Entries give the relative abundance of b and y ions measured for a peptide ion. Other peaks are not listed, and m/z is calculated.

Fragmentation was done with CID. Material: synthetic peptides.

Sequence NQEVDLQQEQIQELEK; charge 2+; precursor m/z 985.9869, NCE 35
1500.754[100] = y12
1144.584[93] = y9
1272.643[92] = y10
1016.526[63] = y8
646.341[52] = y5
887.483[46] = y7
1325.633[43] = b11
1385.727[43] = y11
759.425[42] = y6
1599.822[32] = y13
518.282[25] = y4
699.331[24] = b6
372.151[23] = b3
827.389[23] = b7
955.448[23] = b8
471.220[21] = b4
1084.491[21] = b9
1453.692[21] = b12
1582.734[20] = b13
1728.865[20] = y14
1212.549[19] = b10
389.239[16] = y3
586.247[16] = b5
928.965[12] = y15(2+)
1695.818[12] = b14
1824.861[12] = b15
864.936[7] = y14(2+)
800.415[3] = y13(2+)
693.367[2] = y11(2+)
750.881[1] = y12(2+)

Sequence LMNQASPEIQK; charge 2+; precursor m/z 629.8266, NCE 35
701.383[100] = y6
614.351[76] = y5
772.420[69] = y7
507.764[62] = y9(2+)
1014.521[42] = y9
558.270[40] = b5
487.233[17] = b4
900.479[16] = y8
1112.541[14] = b10
573.285[13] = y10(2+)
645.302[12] = b6
984.482[12] = b9
359.175[9] = b3
245.132[8] = b2
388.255[8] = y3
275.171[7] = y2
871.398[5] = b8
517.298[3] = y4
351.195[1] = y6(2+)
450.743[1] = y8(2+)
742.355[1] = b7

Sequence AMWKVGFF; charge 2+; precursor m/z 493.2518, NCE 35
783.419[100] = y6
203.085[22] = b2
392.213[13] = y6(2+)
820.417[12] = b7
597.340[11] = y5
457.733[8] = y7(2+)
469.245[6] = y4
166.086[5] = y1
389.164[5] = b3
616.328[4] = b5
313.155[3] = y2
673.349[3] = b6
370.176[2] = y3
410.712[2] = b7(2+)
517.259[2] = b4

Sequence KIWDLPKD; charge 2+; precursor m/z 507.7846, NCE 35
472.277[100] = y4
543.293[100] = b4
656.377[100] = b5
773.383[100] = y6
359.193[89] = y3
886.467[78] = y7
441.266[33] = b7(2+)
443.737[33] = y7(2+)
753.429[33] = b6
262.140[22] = y2
428.266[22] = b3
587.304[22] = y5
242.186[11] = b2

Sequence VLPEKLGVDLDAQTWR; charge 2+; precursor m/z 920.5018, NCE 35
814.426[100] = y14(2+)
1160.569[35] = y10
1273.654[20] = y11
1004.480[19] = y8
889.453[16] = y7
661.342[14] = y5
680.434[10] = b6
701.378[9] = y12(2+)
1179.662[7] = b11
836.524[6] = b8
951.551[6] = b9
1103.548[6] = y9
776.369[5] = y6
870.968[5] = y15(2+)
737.456[3] = b7
462.246[2] = y3
590.305[2] = y4
1064.635[2] = b10
1401.749[2] = y12
1627.844[2] = y14
567.350[1] = b5
625.853[1] = b12(2+)
1378.758[1] = b13

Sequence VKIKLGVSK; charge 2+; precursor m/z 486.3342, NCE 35
744.498[100] = y7
436.800[36] = y8(2+)
631.414[34] = y6
228.171[19] = b2
503.319[19] = y5
341.255[13] = b3
390.235[10] = y4
738.524[9] = b7
825.556[8] = b8
234.145[6] = y2
469.350[4] = b4
372.753[3] = y7(2+)
582.434[3] = b5
639.455[2] = b6
872.593[2] = y8
147.113[1] = y1
252.163[1] = y5(2+)
333.213[1] = y3

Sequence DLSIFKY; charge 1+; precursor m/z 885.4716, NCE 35
770.445[100] = y6
457.245[97] = y3
576.303[76] = b5
310.176[42] = y2
657.361[39] = y5
429.234[36] = b4
704.398[35] = b6
316.150[21] = b3
570.329[21] = y4

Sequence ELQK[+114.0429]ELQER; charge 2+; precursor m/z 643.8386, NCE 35
432.220[100] = y3
674.347[86] = y5
304.162[67] = y2
545.304[63] = y4
916.485[61] = y6
522.775[45] = y7(2+)
579.317[31] = y8(2+)
983.516[25] = b7
613.330[22] = b4
855.457[18] = b6
458.746[15] = y6(2+)
371.690[11] = b5(2+)
371.193[10] = b3
742.373[9] = b5
1112.558[7] = b8
556.783[6] = b8(2+)
1044.543[6] = y7
492.261[2] = b7(2+)

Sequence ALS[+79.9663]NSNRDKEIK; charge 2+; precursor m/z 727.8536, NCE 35
517.334[100] = y4
654.801[94] = b11(2+)
552.294[76] = y9(2+)
260.197[56] = y2
635.793[51] = y10(2+)
938.373[41] = b8
632.361[25] = y5
1195.510[20] = b10
389.239[16] = y3
598.259[15] = b10(2+)
1066.468[15] = b9
553.202[12] = b5
823.346[11] = b7
692.335[9] = y11(2+)
1308.594[8] = b11
788.462[5] = y6
902.505[4] = y7
989.537[4] = y8
495.272[3] = y8(2+)
667.245[3] = b6
352.127[2] = b3